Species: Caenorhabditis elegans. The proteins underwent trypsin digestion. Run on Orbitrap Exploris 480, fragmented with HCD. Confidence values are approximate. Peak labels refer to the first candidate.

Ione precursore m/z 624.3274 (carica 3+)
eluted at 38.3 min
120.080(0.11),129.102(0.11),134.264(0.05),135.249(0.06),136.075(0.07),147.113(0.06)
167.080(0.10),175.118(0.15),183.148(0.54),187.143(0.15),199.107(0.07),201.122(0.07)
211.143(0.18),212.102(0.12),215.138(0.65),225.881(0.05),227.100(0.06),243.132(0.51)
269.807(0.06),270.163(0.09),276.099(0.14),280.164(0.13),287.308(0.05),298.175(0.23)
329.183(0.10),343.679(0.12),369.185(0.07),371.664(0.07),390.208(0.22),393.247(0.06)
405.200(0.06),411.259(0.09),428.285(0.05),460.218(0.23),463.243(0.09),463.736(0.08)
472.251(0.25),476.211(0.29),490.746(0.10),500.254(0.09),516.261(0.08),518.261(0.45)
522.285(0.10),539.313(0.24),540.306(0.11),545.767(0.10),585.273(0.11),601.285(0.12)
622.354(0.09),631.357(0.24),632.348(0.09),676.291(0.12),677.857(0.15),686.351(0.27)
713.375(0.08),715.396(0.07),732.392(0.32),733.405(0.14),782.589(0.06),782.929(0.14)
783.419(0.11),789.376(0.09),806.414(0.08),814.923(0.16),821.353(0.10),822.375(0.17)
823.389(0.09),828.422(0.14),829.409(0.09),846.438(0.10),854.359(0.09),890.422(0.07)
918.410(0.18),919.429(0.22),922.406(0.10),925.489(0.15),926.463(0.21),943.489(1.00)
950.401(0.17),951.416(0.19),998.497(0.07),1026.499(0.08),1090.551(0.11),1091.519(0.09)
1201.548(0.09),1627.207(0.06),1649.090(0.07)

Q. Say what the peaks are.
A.
943.489	y8
215.138	a2
183.148	int(PI-28)
243.132	b2
518.261	y4
732.392	y6
686.351	int(PISIQM[Oxidation])
472.251	y8^2
631.357	y5
539.313	int(PISIQ)
298.175	int(PIS)
390.208	y3
926.463	y8-17
211.143	int(PI)
814.923	y14^2
925.489	y8-18
175.118	y1
828.422	y7-18
276.099	int(QM[Oxidation])
280.164	int(PIS-18)
601.285	y10-17^2
212.102	int(PN)
540.306	b5
545.767	y9^2
522.285	b5-18
846.438	y7
329.183	int(SIQ)
1201.548	y10-17
463.243	y8-18^2
411.259	int(PISI)
500.254	y4-18
829.409	y7-17
463.736	y8-17^2
806.414	y14-17^2
199.107	int(EP-28)
201.122	int(IS)
227.100	int(EP)

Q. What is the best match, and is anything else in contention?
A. IEPISIQM[Oxidation]PNTLQSQR (confidence 99%)